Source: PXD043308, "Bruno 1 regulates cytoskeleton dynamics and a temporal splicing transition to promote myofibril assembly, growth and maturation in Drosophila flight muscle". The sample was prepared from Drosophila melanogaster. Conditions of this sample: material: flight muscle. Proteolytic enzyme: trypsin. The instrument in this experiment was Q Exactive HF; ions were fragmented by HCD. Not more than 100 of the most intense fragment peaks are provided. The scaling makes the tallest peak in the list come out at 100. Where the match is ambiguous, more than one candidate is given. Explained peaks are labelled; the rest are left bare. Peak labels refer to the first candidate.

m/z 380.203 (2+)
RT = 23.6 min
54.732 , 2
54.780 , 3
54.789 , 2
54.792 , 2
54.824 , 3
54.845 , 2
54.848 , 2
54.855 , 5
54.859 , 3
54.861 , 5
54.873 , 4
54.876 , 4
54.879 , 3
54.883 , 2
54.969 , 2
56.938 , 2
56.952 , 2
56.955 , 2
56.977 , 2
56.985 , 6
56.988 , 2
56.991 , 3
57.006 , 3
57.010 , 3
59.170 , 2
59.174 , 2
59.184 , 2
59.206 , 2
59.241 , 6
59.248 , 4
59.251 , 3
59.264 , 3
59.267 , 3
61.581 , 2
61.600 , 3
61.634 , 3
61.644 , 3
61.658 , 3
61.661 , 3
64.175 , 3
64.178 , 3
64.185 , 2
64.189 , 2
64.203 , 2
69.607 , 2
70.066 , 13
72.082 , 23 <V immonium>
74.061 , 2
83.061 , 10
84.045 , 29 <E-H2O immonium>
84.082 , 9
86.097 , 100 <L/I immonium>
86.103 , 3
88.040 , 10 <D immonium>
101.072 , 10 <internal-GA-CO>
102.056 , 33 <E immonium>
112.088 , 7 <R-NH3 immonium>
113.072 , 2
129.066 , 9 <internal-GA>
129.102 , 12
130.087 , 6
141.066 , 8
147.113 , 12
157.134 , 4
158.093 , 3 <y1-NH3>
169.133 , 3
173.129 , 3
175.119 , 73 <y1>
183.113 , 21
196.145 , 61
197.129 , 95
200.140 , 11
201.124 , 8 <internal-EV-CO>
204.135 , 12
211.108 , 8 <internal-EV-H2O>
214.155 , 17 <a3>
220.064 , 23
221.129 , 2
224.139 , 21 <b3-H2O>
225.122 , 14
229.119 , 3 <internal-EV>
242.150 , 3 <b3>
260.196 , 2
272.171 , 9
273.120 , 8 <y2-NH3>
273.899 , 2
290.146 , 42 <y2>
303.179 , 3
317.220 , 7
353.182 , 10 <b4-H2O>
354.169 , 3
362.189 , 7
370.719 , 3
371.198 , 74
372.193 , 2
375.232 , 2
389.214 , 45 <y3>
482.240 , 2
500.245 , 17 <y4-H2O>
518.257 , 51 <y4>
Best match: IGAEVDR
Reliability: favoured, 80%
Other possibilities: none close
Precursor neutral mass: 758.391 Da